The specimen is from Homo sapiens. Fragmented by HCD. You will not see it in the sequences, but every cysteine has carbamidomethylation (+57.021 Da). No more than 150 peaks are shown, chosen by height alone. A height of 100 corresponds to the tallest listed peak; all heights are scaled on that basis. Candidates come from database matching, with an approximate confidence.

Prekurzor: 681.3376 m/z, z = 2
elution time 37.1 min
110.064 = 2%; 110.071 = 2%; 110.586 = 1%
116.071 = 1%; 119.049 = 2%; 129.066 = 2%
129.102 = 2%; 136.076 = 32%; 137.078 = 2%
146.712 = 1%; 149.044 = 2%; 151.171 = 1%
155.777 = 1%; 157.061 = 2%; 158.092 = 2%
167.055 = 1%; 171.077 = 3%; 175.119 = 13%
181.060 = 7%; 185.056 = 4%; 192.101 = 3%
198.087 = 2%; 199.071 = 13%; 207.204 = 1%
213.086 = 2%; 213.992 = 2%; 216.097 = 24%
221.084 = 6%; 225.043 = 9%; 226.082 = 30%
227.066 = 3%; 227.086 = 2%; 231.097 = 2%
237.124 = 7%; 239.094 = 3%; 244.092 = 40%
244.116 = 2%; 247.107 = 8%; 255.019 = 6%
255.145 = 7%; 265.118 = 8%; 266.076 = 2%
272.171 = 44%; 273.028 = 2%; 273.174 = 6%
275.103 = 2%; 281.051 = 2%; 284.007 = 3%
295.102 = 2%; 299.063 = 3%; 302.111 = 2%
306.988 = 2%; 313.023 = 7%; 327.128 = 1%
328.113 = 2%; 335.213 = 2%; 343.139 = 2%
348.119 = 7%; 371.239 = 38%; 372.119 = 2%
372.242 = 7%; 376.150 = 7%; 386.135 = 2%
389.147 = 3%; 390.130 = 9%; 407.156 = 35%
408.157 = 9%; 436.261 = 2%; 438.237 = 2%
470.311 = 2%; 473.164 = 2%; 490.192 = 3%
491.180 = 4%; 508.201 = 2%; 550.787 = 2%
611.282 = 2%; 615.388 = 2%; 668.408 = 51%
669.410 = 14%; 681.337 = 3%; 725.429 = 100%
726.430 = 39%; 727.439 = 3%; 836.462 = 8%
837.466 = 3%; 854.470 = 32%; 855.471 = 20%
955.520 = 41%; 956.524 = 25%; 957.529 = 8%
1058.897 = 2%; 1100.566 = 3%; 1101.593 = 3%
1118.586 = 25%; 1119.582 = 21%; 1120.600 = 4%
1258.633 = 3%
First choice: NEYTEGPTVVPR (confidence 99%)
PTMs: none
Chemical formula: C59H92N16O21
Calculated mass: 1360.6623 Da
Mass error: -1.2 ppm
Intensity explained: 83%
Protein match: Protein sprouty homolog 2 (SPRY2, O43597)
Protein's organism: Homo sapiens
Measured neutral mass: 1360.661 Da
Fragment ions: immonium Y at 136.076 | immonium Y+i at 137.078 | y1-NH3 at 158.092 | y1 at 175.119 | int. TE-H2O at 213.086 | a2 at 216.097 | b2-H2O at 226.082 | b2-NH3 at 227.066 | b2-H2O+i at 227.086 | int. TE at 231.097 | int. YT-CO at 237.124 | b2 at 244.092 | int. YT-H2O at 247.107 | y2-NH3 at 255.145 | int. YT at 265.118 | y2 at 272.171 | y2+i at 273.174 | y3 at 371.239 | y3+i at 372.242 | b3-H2O at 389.147 | b3-NH3 at 390.130 | b3 at 407.156 | b3+i at 408.157 | y4 at 470.311 | b4-H2O at 490.192 | b4-NH3 at 491.180 | b4 at 508.201 | y10-H2O(2+) at 550.787 | y6 at 668.408 | y6+i at 669.410 | precursor(2+) at 681.337 | y7 at 725.429 | y7+i at 726.430 | y7+2i at 727.439 | y8-H2O at 836.462 | y8-H2O+i at 837.466 | y8 at 854.470 | y8+i at 855.471 | y9 at 955.520 | y9+i at 956.524 | y9+2i at 957.529 | y10-H2O at 1100.566 | y10 at 1118.586 | y10+i at 1119.582